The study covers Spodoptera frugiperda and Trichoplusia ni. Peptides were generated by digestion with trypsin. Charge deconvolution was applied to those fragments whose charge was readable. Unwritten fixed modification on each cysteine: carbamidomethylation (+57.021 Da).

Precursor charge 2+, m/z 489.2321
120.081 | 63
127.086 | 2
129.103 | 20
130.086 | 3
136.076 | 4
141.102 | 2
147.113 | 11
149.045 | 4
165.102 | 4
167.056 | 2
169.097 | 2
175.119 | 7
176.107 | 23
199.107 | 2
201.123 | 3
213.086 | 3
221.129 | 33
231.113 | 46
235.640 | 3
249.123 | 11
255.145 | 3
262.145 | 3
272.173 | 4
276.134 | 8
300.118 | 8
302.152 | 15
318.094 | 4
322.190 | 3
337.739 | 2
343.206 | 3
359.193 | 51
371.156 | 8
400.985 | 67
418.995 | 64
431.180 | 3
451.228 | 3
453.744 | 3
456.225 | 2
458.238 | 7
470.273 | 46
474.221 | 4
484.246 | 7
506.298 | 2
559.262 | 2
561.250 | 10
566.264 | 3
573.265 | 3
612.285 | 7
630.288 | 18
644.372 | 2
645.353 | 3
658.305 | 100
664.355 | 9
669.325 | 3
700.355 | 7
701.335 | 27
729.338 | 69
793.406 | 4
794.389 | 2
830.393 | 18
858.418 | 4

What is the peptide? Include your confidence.
- FTAPSDPDK 0.99

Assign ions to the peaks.
imm F	120.081
y1-H2O	129.103
y1-NH3	130.086
internal-AP-CO	141.102
y1	147.113
internal-AP	169.097
internal-DP	213.086
a2	221.129
b2-H2O	231.113
b2	249.123
internal-PSD	300.118
b3-H2O	302.152
y3	359.193
internal-APSD	371.156
y4	474.221
y5	561.250
y6	658.305
y7	729.338
y8	830.393